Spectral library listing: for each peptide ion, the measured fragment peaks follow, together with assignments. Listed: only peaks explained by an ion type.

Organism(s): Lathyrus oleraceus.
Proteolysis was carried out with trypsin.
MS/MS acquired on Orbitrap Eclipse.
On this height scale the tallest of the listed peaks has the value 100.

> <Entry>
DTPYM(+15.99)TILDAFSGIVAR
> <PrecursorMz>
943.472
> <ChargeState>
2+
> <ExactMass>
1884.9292
175.118, 6% = y1
233.128, 16% = int. PY-CO
246.156, 6% = y2
249.090, 3% = int. M(+15.99)T
261.123, 11% = int. PY
296.124, 5% = b3-H2O
344.162, 5% = int. TPY-H2O
345.225, 8% = y3
362.172, 4% = int. TPY
408.159, 23% = int. PYM(+15.99)
477.198, 3% = b4
509.207, 15% = int. TPYM(+15.99)
515.330, 7% = y5
602.362, 13% = y6
622.292, 5% = int. PYM(+15.99)TI
707.273, 4% = b6-H2O
735.376, 4% = int. PYM(+15.99)TIL
749.431, 17% = y7
803.437, 7% = y8-NH3
820.469, 41% = y8
826.432, 7% = y15-H2O++
835.435, 11% = y15++
935.496, 56% = y9
1048.580, 100% = y10
1161.665, 32% = y11
1244.699, 5% = y12-H2O
1262.714, 50% = y12
1345.749, 18% = y13-CH4SO
1409.748, 13% = y13
1508.809, 6% = y14-CH4SO
1572.811, 4% = y14
//
How sure: almost certain

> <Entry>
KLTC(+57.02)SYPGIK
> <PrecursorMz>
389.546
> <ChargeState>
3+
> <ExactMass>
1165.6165
84.081, 17% = K-NH3 immonium
86.096, 9% = L/I immonium
127.086, 5% = int. PG-CO
129.102, 23% = y1-H2O
130.086, 12% = y1-NH3
133.043, 4% = C(cam) immonium
136.076, 100% = Y immonium
143.118, 5% = int. GI-CO
147.113, 20% = y1
155.081, 33% = int. PG
171.113, 6% = int. GI
207.639, 16% = y4++
242.186, 8% = b2
260.197, 11% = y2
262.086, 7% = int. TC(+57.02)
268.165, 15% = int. PGI
317.218, 20% = y3
343.234, 7% = b3
349.117, 8% = int. TC(+57.02)S
414.271, 73% = y4
503.265, 6% = b4
562.301, 5% = a5
572.285, 8% = b5-H2O
573.271, 5% = b5-NH3
577.333, 4% = y5
590.296, 11% = b5
//
How sure: almost certain

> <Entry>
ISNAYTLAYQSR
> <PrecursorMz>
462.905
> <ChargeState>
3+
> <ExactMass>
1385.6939
136.076, 60% = Y immonium
158.092, 9% = y1-NH3
173.129, 6% = a2
175.119, 20% = y1
201.124, 18% = b2
202.083, 10% = int. SN
262.152, 12% = y2
273.120, 15% = int. SNA
292.130, 7% = int. YQ
373.185, 9% = y3-NH3
386.204, 12% = b4
390.210, 34% = y3
536.247, 6% = y4-NH3
553.274, 81% = y4
624.310, 100% = y5
632.303, 13% = b6-H2O
650.319, 11% = b6
737.393, 25% = y6
838.441, 16% = y7
//
How sure: almost certain

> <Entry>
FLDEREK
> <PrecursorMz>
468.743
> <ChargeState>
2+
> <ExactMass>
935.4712
84.044, 2% = E-H2O immonium
84.081, 10% = K-NH3 immonium
86.096, 26% = L/I immonium
120.081, 100% = F immonium
129.102, 9% = y1-H2O
130.086, 5% = y1-NH3
147.113, 4% = y1
233.165, 50% = a2
261.160, 6% = b2
338.667, 4% = y5++
376.187, 3% = b3
395.209, 11% = y6++
401.179, 3% = int. DER
432.258, 5% = y3
543.291, 3% = y4-H2O
561.299, 33% = y4
658.316, 5% = y5-H2O
676.326, 77% = y5
771.395, 2% = y6-H2O
789.409, 25% = y6
790.380, 2% = b6
//
How sure: almost certain